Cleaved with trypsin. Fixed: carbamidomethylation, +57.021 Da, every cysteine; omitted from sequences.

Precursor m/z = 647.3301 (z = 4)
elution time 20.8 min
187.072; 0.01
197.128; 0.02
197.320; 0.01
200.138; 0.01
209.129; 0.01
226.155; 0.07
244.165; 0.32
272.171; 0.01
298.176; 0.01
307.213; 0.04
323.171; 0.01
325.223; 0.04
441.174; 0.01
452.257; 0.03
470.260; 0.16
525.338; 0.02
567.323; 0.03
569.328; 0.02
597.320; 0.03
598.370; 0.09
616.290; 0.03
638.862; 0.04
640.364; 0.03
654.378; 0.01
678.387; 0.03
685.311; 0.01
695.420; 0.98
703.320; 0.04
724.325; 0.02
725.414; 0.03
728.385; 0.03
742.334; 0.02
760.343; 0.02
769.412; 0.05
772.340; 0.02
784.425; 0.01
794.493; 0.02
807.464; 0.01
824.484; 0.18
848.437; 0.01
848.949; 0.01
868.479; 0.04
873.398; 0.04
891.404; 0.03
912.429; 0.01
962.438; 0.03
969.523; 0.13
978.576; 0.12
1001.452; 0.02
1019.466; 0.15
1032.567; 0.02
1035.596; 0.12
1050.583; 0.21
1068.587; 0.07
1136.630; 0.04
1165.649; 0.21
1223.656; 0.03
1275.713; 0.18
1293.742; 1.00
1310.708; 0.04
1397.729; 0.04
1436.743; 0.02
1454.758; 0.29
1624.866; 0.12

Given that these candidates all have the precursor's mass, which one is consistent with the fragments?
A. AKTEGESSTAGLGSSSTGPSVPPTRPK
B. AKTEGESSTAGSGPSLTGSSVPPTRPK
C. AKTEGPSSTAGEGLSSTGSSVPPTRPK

Best fit: A
Totals of matched b and y ions: 19 for A, 12 for B and 5 for C.

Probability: 99%
Fragment matches: y2 = 244.165, y5 = 598.370, y6 = 695.420, y7 = 794.493, y9 = 978.576, y10 = 1035.596, y11 = 1136.630, y12 = 1223.656, y13 = 1310.708, y14 = 1397.729, y15 = 1454.758, y16²⁺ = 784.425, y17 = 1624.866, b2 = 200.138, b6 = 616.290, b7 = 703.320, b9 = 891.404, b10 = 962.438, b11 = 1019.466, y2-H2O = 226.155, y6-NH3 = 678.387, y15-H2O = 1436.743, b7-H2O = 685.311, b8-H2O = 772.340, b9-H2O = 873.398, b11-H2O = 1001.452, int. EG = 187.072, int. VP = 197.128